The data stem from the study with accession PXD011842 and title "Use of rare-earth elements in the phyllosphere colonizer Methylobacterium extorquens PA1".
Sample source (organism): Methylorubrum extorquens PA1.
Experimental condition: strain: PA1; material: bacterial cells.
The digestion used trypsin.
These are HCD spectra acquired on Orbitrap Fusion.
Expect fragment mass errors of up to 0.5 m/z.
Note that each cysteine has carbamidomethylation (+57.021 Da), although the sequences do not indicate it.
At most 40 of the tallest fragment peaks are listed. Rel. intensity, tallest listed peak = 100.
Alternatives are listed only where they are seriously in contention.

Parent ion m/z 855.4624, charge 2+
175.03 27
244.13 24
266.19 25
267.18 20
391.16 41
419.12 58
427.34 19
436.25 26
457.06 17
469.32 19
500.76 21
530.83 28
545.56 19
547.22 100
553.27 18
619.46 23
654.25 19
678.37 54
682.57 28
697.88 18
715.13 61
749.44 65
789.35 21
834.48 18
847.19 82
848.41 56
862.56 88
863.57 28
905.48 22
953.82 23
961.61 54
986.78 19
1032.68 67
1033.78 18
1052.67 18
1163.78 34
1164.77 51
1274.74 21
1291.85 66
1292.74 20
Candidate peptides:
  [Gln->pyro-Glu]-QVAHQMAVGFLASVLR, 99%
PTMs: cyclisation to pyroglutamate on the N-terminus
Mass error: +1.1 ppm
Matched intensity: 60%
Backbone bonds with an ion: 10 of 15
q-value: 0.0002
From protein: Uncharacterized protein (BK022_04880, A0A1S1P8M5)
Precursor neutral mass: 1708.910 Da
Annotated peaks:
m/z 175.03: y1
m/z 391.16: a4
m/z 419.12: b4
m/z 545.56: y5
m/z 547.22: b5
m/z 678.37: b6
m/z 715.13: y13^2+
m/z 749.44: b7
m/z 862.56: y8
m/z 863.57: y8 isotope
m/z 905.48: b9
m/z 961.61: y9
m/z 1032.68: y10
m/z 1033.78: y10 isotope
m/z 1052.67: b10
m/z 1163.78: y11
m/z 1274.74: y12-NH3
m/z 1291.85: y12
m/z 1292.74: y12 isotope